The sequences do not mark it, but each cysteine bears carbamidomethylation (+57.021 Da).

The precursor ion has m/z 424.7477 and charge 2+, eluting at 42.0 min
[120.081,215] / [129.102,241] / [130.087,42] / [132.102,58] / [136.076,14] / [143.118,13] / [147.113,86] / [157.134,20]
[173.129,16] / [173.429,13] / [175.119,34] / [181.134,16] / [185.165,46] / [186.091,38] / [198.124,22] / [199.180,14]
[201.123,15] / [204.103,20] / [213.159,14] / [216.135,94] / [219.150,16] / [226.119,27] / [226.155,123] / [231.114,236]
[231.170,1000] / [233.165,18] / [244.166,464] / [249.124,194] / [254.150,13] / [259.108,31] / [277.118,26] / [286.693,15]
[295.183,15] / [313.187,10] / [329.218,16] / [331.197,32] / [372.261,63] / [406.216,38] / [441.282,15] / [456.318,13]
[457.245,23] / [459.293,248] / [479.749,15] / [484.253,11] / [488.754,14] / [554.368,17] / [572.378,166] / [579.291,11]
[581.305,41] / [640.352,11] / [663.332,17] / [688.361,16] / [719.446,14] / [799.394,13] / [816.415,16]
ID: EFLSKPK (almost certain)
Monoisotopic mass: 847.4804 Da
Mass error: +0.6 ppm
Protein: Cytosolic phospholipase A2 (PLA2G4A, P47712)
Location: 742-748
Measured neutral mass: 847.481 Da
Stretches of unproven order: none
Identified fragments: 120.081 -> imm(F); 129.102 -> y1-18; 130.087 -> y1-17; 147.113 -> y1; 226.155 -> y2-18; 244.166 -> y2; 249.124 -> a2; 259.108 -> b2-18; 277.118 -> b2; 286.693 -> y5(2+); 313.187 -> internal SKP; 329.218 -> internal LSK; 372.261 -> y3; 441.282 -> y4-18; 459.293 -> y4; 554.368 -> y5-18; 572.378 -> y5; 719.446 -> y6

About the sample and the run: The sample was prepared from Homo sapiens. Recorded for this sample: strain: HEK293T; material: cells; genotype: 3x-FLAG-viperin overexpression; treatment: anti-FLAG pull-down; extract: anti-FLAG immunoprecipitation. Proteins were proteolysed with trypsin. Mass spectrometer Orbitrap Fusion, fragmentation HCD.